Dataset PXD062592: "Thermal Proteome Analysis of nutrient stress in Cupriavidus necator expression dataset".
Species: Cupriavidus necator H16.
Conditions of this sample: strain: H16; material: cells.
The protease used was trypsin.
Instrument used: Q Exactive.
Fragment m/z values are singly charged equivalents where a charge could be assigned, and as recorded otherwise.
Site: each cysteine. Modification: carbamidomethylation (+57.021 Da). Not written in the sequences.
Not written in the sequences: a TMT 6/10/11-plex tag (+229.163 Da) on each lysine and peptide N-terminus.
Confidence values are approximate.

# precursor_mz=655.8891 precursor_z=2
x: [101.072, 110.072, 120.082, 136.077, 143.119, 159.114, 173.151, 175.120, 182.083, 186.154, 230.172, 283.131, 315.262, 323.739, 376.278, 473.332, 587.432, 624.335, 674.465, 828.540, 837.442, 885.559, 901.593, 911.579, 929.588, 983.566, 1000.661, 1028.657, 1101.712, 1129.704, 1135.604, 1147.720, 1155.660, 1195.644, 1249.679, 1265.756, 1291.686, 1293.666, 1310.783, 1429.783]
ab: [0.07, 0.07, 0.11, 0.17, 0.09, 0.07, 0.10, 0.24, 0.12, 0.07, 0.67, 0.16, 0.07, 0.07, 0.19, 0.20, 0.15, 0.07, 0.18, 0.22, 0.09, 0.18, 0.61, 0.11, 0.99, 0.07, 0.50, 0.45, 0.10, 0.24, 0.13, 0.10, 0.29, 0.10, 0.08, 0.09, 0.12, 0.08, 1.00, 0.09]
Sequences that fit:
1. KSPGTVTY, probability 99%
Modifications: only the fixed ones
Elemental formula: C54[13C]8H101N11[15N]2O17
Calculated mass: 1309.7647 Da
Precursor error: -0.8 ppm
Backbone bonds with an ion: 6 of 7
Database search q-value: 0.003
Protein: Probable extra-cytoplasmic solute receptor (H16_B2439, Q0JYF3)
Protein positions: 150-157
Taxon: Cupriavidus necator
Peptide ends: one end was not made by the enzyme
Order not shown by the fragments: P3-G4
Ion assignments: 182.083 = y1; 283.131 = y2; 587.432 = b1; 674.465 = b2; 828.540 = b4; 929.588 = b5; 1028.657 = b6; 1129.704 = b7; 911.579 = b5-H2O; 901.593 = a5; 1000.661 = a6; 1101.712 = a7; 1310.783 = parent; 136.077 = imm. Y; 230.172 = tag ion